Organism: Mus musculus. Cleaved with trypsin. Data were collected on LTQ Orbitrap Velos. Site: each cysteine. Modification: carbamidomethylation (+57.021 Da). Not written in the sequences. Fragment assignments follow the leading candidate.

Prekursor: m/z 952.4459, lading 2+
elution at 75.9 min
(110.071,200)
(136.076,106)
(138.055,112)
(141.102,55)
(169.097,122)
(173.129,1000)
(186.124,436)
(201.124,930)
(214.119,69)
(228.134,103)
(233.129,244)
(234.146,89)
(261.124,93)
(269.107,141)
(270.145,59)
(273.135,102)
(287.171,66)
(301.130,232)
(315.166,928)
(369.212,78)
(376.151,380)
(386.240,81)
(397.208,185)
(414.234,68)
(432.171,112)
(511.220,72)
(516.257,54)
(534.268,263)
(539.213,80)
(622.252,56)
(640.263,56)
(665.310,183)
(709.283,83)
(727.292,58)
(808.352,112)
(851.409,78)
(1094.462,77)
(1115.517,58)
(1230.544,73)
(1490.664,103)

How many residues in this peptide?
Residue count: 16.

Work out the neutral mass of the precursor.
1902.877 Da, from (m/z − 1.00728) × 2.

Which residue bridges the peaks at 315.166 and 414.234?
The peaks are 99.068 apart, matching valine (V) with residue mass 99.068.

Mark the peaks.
[(173.129, "a2"), (201.124, "b2"), (315.166, "b3"), (186.124, "int NV-CO"), (376.151, "int PYD"), (534.268, "y4"), (233.129, "int PY-CO"), (301.130, "int HY"), (110.071, "immonium H"), (397.208, "y3"), (665.310, "y5"), (269.107, "int MH"), (432.171, "int MHY"), (136.076, "immonium Y"), (228.134, "int LN"), (1490.664, "y12"), (273.135, "int HY-CO"), (261.124, "int PY"), (234.146, "y2"), (386.240, "a4"), (539.213, "int PYDY"), (851.409, "y7"), (1230.544, "y10"), (214.119, "int NV"), (414.234, "b4"), (287.171, "a3"), (727.292, "int PYDYTS"), (1115.517, "y9"), (640.263, "int PYDYT"), (516.257, "y4-H2O")]

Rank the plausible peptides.
SLNVPYDYTSVMHYSK (very high, 99%)

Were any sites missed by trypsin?
Zero missed sites.